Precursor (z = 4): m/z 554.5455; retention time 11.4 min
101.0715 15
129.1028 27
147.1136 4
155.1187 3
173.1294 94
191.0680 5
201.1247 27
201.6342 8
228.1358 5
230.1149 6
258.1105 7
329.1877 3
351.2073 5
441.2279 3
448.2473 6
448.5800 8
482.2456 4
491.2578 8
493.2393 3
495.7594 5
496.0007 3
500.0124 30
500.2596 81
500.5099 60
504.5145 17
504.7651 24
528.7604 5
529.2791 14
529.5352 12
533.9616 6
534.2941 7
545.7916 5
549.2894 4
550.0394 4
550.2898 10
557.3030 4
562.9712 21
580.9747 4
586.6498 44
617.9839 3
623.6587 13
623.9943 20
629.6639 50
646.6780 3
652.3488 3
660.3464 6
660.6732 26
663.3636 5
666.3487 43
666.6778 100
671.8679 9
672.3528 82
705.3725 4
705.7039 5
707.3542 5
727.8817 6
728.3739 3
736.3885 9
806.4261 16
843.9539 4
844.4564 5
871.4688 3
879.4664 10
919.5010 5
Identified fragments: 173.1294 (a2) | 672.3528 (y18+++) | 500.2596 (y4-NH3) | 629.6639 (y17+++) | 586.6498 (y16+++) | 201.1247 (b2) | 504.7651 (y18++++ iso1) | 562.9712 (y15+++) | 504.5145 (y18++++) | 101.0715 (imm Q) | 529.2791 (y19++++) | 529.5352 (y19++++ iso1) | 879.4664 (y16++) | 550.2898 (parent-NH3++++) | 736.3885 (y13++) | 671.8679 (y12++) | 491.2578 (y13+++) | 201.6342 (y3++) | 448.5800 (y12+++ iso1) | 534.2941 (y14+++ iso1) | 258.1105 (QE internal) | 727.8817 (y13-NH3++) | 448.2473 (y12+++) | 533.9616 (y14+++) | 230.1149 (QE-CO internal) | 705.7039 (y19+++ iso1) | 351.2073 (y6++) | 844.4564 (y15++ iso1) | 228.1358 (VQ internal) | 550.0394 (parent-H2O++++) | 843.9539 (y15++) | 705.3725 (y19+++) | 329.1877 (b3)
First choice: TVQEASKEGAVREEALDRAR [99%]
Mods: none
Molecular formula: C90H155N31O34
Theoretical neutral mass: 2214.1353 Da
Share of listed intensity explained: 59%
Backbone bonds with an ion: 10 of 19
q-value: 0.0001
Protein's organism: Acididesulfobacillus acetoxydans

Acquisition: This sample is of Acididesulfobacillus acetoxydans origin. Digestion was done with trypsin. Instrument: Orbitrap Exploris 480 (fragmentation by HCD).